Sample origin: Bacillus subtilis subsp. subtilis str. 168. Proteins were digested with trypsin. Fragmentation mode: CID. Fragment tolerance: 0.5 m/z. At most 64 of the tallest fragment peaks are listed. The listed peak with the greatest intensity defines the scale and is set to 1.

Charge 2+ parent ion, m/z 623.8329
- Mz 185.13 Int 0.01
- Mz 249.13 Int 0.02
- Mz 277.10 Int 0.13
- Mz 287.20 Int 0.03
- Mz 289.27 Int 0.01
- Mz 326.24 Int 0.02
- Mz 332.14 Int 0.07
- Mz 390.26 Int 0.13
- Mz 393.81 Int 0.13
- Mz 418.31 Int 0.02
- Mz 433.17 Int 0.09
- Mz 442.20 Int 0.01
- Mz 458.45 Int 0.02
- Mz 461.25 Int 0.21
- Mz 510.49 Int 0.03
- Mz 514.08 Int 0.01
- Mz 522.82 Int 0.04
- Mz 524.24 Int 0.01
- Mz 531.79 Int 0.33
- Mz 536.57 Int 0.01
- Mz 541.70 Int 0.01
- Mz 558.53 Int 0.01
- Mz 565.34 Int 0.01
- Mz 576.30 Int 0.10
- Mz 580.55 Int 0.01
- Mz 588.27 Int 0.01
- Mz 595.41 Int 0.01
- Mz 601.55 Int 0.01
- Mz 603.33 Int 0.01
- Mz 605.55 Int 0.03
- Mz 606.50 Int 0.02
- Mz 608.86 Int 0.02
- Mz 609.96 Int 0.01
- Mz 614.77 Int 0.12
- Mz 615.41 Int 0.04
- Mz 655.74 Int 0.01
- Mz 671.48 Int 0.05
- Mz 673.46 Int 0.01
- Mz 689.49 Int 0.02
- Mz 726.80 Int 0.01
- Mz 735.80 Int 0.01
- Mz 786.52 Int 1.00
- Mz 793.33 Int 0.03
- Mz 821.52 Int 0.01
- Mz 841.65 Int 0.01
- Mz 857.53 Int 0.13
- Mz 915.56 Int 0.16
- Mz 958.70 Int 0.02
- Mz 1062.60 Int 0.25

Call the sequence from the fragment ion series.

For the precursor at m/z 623.8329 in charge state 2+, the neutral mass is 1245.651 Da.

y series (read from the C-terminus; start 19.018, water plus a proton):
y2 289.27: +270.25 = a mass that would fit N + R
y3 390.26: +100.99 = T
y4 576.30: +186.04 = W
y5 689.49: +113.19 = L/I
y6 786.52: +97.03 = P
y7 915.56: +129.04 = E
y8 1062.60: +147.04 = F
Whole peptide (MH+) minus the last y ion: 184.06 = a mass that would fit A + L/I, or P + S

The b ladder begins at 1.007 (a proton) and is read from the N-terminus:
b? 332.14: +331.13 = a gap (residues unknown)
b? 461.25: +129.11 = E
b? 857.53: +396.28 = a gap (residues unknown)
b? 958.70: +101.17 = T
Going from the last b ion to the whole peptide (MH+ minus water): 269.95 = a mass that would fit N + R

That gives {184.06}FEPLWT{270.25}; these steps do not settle the rest. L = Leu or Ile.

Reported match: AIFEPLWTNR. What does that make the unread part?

184.06: AI, 184.121 by calculation
270.25: NR, 270.144 by calculation
Peptide mass: 1245.651 Da (calculated).

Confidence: near certain, 99%
Ion assignments: 289.27 -> y2, 332.14 -> b3, 390.26 -> y3, 393.81 -> y6 2+, 433.17 -> a4, 458.45 -> y7 2+, 461.25 -> b4, 522.82 -> y8-H2O 2+, 531.79 -> y8 2+, 576.30 -> y4, 614.77 -> precursor-H2O 2+, 689.49 -> y5, 786.52 -> y6, 857.53 -> b7, 915.56 -> y7, 958.70 -> b8, 1062.60 -> y8